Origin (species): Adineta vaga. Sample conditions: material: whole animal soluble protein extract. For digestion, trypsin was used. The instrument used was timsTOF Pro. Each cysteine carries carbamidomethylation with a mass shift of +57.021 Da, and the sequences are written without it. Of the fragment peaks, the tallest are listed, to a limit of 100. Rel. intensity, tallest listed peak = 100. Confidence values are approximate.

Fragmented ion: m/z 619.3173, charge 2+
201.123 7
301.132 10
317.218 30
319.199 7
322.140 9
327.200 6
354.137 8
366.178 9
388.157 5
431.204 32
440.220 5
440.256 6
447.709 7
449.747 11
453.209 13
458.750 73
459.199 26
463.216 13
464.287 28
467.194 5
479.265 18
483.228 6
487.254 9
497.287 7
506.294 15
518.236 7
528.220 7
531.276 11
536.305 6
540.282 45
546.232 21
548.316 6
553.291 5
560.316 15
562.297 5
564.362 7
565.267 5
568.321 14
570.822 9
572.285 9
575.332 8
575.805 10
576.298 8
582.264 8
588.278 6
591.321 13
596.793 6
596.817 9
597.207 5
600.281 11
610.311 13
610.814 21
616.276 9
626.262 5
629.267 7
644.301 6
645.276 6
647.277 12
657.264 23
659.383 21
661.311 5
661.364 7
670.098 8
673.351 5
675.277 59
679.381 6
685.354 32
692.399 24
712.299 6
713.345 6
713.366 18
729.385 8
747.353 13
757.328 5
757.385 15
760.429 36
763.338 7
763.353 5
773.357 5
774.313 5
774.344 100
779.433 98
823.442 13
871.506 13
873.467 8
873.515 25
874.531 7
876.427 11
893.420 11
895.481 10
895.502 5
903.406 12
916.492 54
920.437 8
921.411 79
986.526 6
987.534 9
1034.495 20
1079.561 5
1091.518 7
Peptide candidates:
* SAYHSEVFIGK (prob. 99%)
PTMs: none
Elemental formula: C57H84N14O17
Calculated monoisotopic mass: 1236.6139 Da
Error: +5.0 ppm
Share of listed intensity explained: 57%
Bonds covered: 10 of 10
Fragment ions: 774.34: b_7; 779.43: y_7; 921.41: b_8; 458.75: y_8^2; 675.28: b_6; 916.49: y_8; 540.28: y_9^2; 431.20: a_4; 317.22: y_3; 464.29: y_4; 459.20: b_4; 692.40: y_6; 657.26: b_6-H2O; 546.23: b_5; 1034.50: b_9; 463.22: internal SEVF; 610.31: prec-H2O^2; 453.21: internal HSEV; 647.28: a_6; 903.41: b_8-H2O; 531.28: y_9-H2O^2; 449.75: y_8-H2O^2; 893.42: a_8; 301.13: internal YH; 575.81: y_10^2; 322.14: b_3; 528.22: b_5-H2O; 518.24: a_5; 1091.52: b_10; 1079.56: y_9